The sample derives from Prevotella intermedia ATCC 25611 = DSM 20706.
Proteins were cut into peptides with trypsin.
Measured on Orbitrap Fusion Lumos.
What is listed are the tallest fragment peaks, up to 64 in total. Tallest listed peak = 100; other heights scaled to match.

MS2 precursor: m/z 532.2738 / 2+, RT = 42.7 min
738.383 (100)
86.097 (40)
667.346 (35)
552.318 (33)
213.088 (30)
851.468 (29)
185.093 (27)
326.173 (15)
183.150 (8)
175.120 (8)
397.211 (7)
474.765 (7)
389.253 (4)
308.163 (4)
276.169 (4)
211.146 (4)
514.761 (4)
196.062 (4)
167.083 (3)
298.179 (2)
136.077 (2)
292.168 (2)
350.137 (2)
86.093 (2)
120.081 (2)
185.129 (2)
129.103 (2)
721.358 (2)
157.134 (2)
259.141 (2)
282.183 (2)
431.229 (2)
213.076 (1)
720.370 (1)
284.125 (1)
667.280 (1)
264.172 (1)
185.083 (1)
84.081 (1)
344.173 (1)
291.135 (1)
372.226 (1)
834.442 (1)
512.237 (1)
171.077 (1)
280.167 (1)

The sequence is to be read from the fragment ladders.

At charge 2+, a precursor m/z of 532.2738 gives a neutral mass of 1062.533 Da.

From the C-terminus, the y series, with water plus one proton (19.018) as its origin:
y1 175.120: +156.102 = R
y2 276.169: +101.049 = T
y3 389.253: +113.084 = L/I
y4 552.318: +163.065 = Y
y5 667.346: +115.028 = D
y6 738.383: +71.037 = A
y7 851.468: +113.085 = L/I
From the final y ion to the full peptide (MH+): 212.07 = a gap that may be D + P (this step gives no order)

Take a proton (1.007) as the start and read the b series from the N-terminus:
b2 213.088: +212.081 = a gap that may be D + P (this step gives no order)
b3 326.173: +113.085 = L/I
b4 397.211: +71.038 = A
b5 512.237: +115.026 = D

Partial sequence: [gap 212.081]LADYLTR. Leu and Ile weigh the same, so both are written L.

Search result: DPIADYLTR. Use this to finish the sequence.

212.081 Da is DP, whose residues add up to 212.080.
The peptide's calculated mass is 1062.535 Da.

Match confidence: 0.99
Peak identities: 738.383: y(6), 86.097: immonium L/I, 667.346: y(5), 552.318: y(4), 213.088: b(2), 851.468: y(7), 185.093: a(2), 326.173: b(3), 183.150: int. PI-28, 175.120: y(1), 397.211: b(4), 474.765: y(8)^2, 389.253: y(3), 308.163: b(3)-18, 276.169: y(2), 211.146: int. PI, 298.179: a(3), 136.077: immonium Y, 350.137: int. ADY, 185.129: int. IA, 721.358: y(6)-17, 157.134: int. IA-28, 259.141: y(2)-17, 282.183: int. PIA, 720.370: y(6)-18, 372.226: y(3)-17, 834.442: y(7)-17, 512.237: b(5)